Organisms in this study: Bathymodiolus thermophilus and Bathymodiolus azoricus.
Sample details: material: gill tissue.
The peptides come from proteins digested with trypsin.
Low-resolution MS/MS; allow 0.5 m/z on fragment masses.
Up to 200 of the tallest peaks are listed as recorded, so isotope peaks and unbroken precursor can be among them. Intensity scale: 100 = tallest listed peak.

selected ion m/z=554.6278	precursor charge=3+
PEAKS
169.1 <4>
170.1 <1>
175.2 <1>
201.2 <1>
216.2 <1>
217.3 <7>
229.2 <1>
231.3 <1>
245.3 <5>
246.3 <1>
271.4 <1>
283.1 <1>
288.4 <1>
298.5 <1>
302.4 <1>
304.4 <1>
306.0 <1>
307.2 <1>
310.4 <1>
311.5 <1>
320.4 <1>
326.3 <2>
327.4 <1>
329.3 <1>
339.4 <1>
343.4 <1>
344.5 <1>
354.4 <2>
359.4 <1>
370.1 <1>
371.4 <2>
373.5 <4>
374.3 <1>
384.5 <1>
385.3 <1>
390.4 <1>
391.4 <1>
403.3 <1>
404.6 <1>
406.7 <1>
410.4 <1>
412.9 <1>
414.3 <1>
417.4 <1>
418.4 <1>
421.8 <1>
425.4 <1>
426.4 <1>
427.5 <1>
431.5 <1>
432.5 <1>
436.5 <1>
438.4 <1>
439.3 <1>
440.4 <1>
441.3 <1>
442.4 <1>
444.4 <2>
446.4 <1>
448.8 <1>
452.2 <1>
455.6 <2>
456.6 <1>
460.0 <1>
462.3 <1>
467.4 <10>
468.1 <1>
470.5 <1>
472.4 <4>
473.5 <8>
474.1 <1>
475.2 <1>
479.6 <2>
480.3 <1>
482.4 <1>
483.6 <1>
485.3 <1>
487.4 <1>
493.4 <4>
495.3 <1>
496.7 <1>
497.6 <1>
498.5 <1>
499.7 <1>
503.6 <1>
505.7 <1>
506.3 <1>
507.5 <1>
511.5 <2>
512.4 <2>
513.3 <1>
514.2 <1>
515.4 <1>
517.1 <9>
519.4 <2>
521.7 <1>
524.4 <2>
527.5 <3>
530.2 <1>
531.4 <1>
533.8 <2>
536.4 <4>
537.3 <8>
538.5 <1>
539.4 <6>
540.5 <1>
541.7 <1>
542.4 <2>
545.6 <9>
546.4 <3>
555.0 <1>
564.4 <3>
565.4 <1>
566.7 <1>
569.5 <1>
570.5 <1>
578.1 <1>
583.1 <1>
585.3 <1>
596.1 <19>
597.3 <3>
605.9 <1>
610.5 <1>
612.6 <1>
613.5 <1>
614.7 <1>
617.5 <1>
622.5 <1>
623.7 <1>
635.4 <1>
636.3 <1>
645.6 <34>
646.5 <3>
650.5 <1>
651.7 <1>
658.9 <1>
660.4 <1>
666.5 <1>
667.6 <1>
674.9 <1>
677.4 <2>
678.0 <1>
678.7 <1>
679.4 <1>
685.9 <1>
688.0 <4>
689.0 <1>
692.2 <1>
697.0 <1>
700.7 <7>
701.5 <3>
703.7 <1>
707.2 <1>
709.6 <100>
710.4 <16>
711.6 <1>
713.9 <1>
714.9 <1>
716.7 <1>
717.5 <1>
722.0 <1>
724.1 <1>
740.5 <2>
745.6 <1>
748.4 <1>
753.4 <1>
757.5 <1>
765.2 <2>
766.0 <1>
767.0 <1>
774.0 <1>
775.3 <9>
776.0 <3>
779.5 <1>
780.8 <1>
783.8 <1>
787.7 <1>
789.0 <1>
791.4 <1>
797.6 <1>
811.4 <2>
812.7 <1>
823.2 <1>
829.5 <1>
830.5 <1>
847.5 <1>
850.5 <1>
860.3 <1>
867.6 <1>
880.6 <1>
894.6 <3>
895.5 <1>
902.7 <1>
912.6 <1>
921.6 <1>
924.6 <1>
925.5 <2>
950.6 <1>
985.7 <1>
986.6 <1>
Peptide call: LMQVIRDELM[+15.9949]EIR
Posterior probability: 99%
Also possible: none found
Modified residues: oxidation on M10 | Chemical formula: C70H124N20O22S2 | Mass error: -1.5 ppm | Matched intensity: 53% | Observed mass: 1660.862 Da
Annotation:
217.3	a2
245.3	b2
373.5	b3
374.3	b3 iso1
467.4	y11-H2O+++
472.4	b4
473.5	y11+++
493.4	b8++
517.1	y12+++
539.4	y8++
564.4	y4
565.4	y4 iso1
596.1	y9++
645.6	y10++
677.4	y5
688.0	b11++
700.7	y11-H2O++
709.6	y11++
775.3	y12++